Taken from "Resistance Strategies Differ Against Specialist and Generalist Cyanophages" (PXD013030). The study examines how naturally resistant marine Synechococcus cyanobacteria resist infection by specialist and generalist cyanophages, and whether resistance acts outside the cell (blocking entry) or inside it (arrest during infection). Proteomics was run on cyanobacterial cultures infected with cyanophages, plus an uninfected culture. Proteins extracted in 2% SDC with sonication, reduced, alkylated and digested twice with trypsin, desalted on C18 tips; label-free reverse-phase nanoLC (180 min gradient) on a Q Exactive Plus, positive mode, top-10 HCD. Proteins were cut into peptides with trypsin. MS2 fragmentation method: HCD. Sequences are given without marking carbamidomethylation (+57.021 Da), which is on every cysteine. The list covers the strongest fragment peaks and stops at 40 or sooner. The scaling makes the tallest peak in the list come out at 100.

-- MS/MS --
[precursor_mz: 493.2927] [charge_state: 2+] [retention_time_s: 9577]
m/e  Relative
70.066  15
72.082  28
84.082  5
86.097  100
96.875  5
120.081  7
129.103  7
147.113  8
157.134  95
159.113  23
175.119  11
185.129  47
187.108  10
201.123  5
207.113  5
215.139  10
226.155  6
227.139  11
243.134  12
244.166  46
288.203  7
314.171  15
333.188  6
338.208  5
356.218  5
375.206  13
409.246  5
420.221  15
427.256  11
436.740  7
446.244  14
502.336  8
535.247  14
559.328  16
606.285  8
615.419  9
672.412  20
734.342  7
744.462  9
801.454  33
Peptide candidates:
- ALELLAMPK: almost certain
Modifications: none
Monoisotopic mass: 984.5678 Da
Precursor mass error: +3.1 ppm
Matched intensity: 73%
Bond coverage: 7 of 8
Residues the ladder does not order: A1-L2
Peak labels:
ion	m/z
imm. P	70.066
imm. K-NH3	84.082
imm. L/I	86.097
y1-H2O	129.103
y1	147.113
a2	157.134
b2	185.129
internal LE-CO	215.139
y2-H2O	226.155
y2-NH3	227.139
internal LE	243.134
y2	244.166
b3	314.171
internal LEL-H2O	338.208
internal LEL	356.218
y3	375.206
b4-H2O	409.246
b4	427.256
y4	446.244
y5	559.328
y6	672.412
y7	801.454